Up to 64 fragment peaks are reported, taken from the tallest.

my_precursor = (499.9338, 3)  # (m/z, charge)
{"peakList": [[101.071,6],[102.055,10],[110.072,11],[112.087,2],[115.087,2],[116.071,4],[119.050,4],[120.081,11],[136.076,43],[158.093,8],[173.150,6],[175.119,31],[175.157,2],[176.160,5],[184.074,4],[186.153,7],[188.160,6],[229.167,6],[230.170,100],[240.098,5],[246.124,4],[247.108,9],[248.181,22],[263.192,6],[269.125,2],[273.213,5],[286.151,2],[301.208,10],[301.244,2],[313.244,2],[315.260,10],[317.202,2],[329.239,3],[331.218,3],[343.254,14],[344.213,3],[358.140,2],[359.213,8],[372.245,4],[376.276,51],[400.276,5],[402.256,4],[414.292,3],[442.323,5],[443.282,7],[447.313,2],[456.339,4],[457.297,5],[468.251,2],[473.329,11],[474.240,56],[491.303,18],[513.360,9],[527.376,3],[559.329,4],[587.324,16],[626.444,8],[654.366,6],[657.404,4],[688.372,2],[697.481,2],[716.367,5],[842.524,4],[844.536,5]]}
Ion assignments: 376.28 y1, 491.30 y2, 654.37 y3, 359.21 b1, 474.24 b2, 587.32 b3, 716.37 b4, 331.22 a1, 559.33 a3, 688.37 a4, 101.07 imm Q, 102.06 imm E, 136.08 imm Y, 230.17 intact tag
Top candidate: [TMT6plex]-EDIEQYDK[TMT6plex]
Match probability: 99%
Close rivals: none
Mods: a TMT 6/10/11-plex tag on the N-terminus and a TMT 6/10/11-plex tag on K8; Molecular formula: C60[13C]8H106N12[15N]2O23; Theoretical neutral mass: 1496.7764 Da; Mass error: +2.1 ppm; Matched intensity: 52%; Bond coverage: 7 of 7; Neutral mass: 1496.780 Da; Residues whose order the peaks leave open: none

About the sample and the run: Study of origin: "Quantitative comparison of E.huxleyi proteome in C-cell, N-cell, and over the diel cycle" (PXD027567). The sample derives from Emiliania huxleyi. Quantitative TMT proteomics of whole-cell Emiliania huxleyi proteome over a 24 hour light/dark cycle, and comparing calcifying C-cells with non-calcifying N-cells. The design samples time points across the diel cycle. Proteins were subjected to digestion with trypsin. Instrument used: Q Exactive HF. Fragmentation used: HCD.